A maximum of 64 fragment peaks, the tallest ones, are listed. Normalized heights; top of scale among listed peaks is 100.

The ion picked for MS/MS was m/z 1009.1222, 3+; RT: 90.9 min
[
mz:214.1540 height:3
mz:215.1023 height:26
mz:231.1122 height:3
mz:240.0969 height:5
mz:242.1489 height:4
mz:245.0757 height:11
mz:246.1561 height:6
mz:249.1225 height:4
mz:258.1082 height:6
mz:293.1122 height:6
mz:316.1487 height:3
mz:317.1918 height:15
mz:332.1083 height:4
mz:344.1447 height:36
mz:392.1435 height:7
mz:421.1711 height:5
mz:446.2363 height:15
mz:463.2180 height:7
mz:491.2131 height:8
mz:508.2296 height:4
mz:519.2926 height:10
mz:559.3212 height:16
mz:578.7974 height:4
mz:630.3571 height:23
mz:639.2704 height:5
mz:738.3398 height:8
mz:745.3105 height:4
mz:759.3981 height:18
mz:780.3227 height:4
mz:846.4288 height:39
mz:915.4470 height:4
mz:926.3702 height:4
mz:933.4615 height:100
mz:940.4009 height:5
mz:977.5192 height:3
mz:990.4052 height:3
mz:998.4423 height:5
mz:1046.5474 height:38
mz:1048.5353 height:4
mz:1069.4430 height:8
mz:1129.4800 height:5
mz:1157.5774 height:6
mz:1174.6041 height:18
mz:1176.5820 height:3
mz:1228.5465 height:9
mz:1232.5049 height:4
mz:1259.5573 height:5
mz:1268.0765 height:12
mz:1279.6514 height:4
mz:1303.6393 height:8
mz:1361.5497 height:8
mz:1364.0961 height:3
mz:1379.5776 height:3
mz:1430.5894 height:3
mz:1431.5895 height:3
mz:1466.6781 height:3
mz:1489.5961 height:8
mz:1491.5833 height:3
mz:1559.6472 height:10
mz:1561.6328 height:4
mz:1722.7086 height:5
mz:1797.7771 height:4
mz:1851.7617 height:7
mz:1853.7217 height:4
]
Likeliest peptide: VDEFPLCGHMVSDEYEQLSSEALEAAR
Chance of being right: 0.99
Molecular formula: C129H197N33O47S2 | Theoretical neutral mass: 3024.3481 Da | Mass error: -1.1 ppm | Intensity explained: 82% | Cleavages seen: 18 of 26 | Source protein: Large ribosomal subunit protein uL16 (RPL10, P27635) | Position in protein: 43-69 | Neutral mass: 3024.345 Da
Fragment assignments:
ion	m/z
y9	933.4615
y8	846.4288
y10	1046.5474
b3	344.1447
b2	215.1023
y6	630.3571
y7	759.3981
y11	1174.6041
y5	559.3212
y4	446.2363
y3	317.1918
y23 2+	1268.0765
internal DE	245.0757
b14	1559.6472
b11	1228.5465
b4	491.2131
y12	1303.6393
internal DEF	392.1435
b16	1851.7617
a4	463.2180
internal EY	293.1122
internal EQ	258.1082
y2	246.1561
y11-NH3	1157.5774
b10	1129.4800
internal EQ-H2O	240.0969
y23-NH3 2+	1259.5573
b15	1722.7086
internal YEQ	421.1711
internal PLCGHM	639.2704
b9	998.4423
y9-H2O	915.4470
y11-H2O 2+	578.7974
internal SDE	332.1083
b14 2+	780.3227
internal PLCGH	508.2296
internal QL	242.1489
b17 2+	990.4052
internal QL-CO	214.1540
a3	316.1487

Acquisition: Sample source (organism): Homo sapiens. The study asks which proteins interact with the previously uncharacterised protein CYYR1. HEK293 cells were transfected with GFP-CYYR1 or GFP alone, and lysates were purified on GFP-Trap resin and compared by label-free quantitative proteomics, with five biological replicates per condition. Recorded for this sample: strain: HEK293; material: cell lysate; extract: GFP-Trap affinity pull-down. Proteolysis was carried out with trypsin. Precursors were fragmented using HCD; instrument: Q Exactive HF-X.